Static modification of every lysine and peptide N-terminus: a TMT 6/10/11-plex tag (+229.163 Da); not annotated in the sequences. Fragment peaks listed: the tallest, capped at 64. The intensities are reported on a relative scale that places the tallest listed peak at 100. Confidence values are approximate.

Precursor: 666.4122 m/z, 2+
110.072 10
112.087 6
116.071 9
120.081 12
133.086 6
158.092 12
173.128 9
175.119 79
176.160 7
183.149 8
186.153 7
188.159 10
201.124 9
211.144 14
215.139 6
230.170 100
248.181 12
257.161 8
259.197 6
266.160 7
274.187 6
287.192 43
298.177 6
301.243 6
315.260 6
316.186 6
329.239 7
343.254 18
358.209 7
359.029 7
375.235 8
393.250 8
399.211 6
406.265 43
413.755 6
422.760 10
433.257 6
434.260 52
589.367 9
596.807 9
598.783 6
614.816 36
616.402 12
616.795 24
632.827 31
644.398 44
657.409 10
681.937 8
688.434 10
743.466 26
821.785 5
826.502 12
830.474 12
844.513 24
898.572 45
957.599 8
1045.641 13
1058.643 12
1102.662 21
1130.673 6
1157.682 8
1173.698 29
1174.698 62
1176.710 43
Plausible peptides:
1. GFPLVTITVR | 99%
Modifications: only the fixed ones
Calculated monoisotopic mass: 1330.8176 Da
Mass error: -5.8 ppm
Backbone bonds with an ion: 8 of 9
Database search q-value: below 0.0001
Protein: Endoplasmic reticulum aminopeptidase 1 (ERAP1, A0A9L0QXU6)
Observed mass: 1330.810 Da
Matched peaks: 175.119 = y1, 274.187 = y2, 375.235 = y3, 589.367 = y5, 688.434 = y6, 898.572 = y8, 1045.641 = y9, 287.192 = b1, 434.260 = b2, 644.398 = b4, 743.466 = b5, 844.513 = b6, 957.599 = b7, 1058.643 = b8, 158.092 = y1-NH3, 257.161 = y2-NH3, 358.209 = y3-NH3, 826.502 = b6-H2O, 259.197 = a1, 406.265 = a2, 616.402 = a4, 657.409 = precursor-H2O^2, 173.128 = int. VT-CO, 183.149 = int. PL-CO, 201.124 = int. VT, 211.144 = int. PL, 215.139 = int. TI, 298.177 = int. TIT-H2O, 316.186 = int. TIT, 112.087 = imm(R-NH3), 120.081 = imm(F), 230.170 = tag ion

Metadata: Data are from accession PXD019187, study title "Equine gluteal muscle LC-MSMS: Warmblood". The sample under study is from Equus caballus. Conditions of this sample: strain: Warmblood; material: gluteus medius muscle; mixed groups: myofibrillar myopathy and control horses in one TMT10 set; extract: RIPA buffer protein extract, tryptic peptides. Protein cleavage by trypsin. The measurements were made on Q Exactive HF.